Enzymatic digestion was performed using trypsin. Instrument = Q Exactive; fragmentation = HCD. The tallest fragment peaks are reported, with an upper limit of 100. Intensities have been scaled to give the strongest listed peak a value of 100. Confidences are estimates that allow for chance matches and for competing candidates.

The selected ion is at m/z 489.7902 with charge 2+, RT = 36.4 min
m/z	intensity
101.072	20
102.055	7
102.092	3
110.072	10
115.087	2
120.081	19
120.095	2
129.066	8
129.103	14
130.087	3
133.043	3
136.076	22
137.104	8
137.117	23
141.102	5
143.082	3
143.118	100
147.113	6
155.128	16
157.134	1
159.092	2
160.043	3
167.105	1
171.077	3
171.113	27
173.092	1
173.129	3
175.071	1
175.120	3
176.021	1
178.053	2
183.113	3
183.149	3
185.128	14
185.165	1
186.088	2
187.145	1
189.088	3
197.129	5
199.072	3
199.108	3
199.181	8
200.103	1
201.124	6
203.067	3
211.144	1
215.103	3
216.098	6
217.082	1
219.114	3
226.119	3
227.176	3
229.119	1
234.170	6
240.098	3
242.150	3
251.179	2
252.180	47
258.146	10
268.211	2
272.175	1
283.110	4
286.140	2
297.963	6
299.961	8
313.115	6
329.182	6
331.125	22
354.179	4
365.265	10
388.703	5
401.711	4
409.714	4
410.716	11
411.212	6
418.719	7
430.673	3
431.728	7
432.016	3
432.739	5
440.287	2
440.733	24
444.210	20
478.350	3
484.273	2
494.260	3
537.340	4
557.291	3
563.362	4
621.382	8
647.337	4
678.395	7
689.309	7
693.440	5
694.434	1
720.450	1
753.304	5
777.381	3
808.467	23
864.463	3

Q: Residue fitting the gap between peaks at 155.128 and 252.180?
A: Peak-to-peak difference 97.052; matches proline (P), residue mass 97.053.

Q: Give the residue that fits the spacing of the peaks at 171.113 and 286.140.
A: Difference 115.027, in line with aspartate (D) (residue mass 115.027).

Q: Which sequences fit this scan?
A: AVDSQILPK[+8.0142] (99%)

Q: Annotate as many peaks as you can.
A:
101.07  Q immonium
137.12  y1-H2O
143.12  a2
155.13  y1
171.11  b2
234.17  y2-H2O
252.18  y2
258.15  a3
286.14  b3
313.12  int(DSQ-H2O)
329.18  int(SQI)
331.13  int(DSQ)
365.27  y3
444.21  int(DSQI)
478.35  y4
693.44  y6
808.47  y7

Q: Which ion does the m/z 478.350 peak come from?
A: Ion y4 is the peak at m/z 478.350: the last 4 residues (ILPK), charge 1+.

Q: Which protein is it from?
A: Large ribosomal subunit protein eL6 (RPL6, Q02878, Homo sapiens), residues 252 to 260.

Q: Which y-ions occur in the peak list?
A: y1, y2, y3, y4, y6 and y7.

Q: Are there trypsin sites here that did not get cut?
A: No missed cleavages.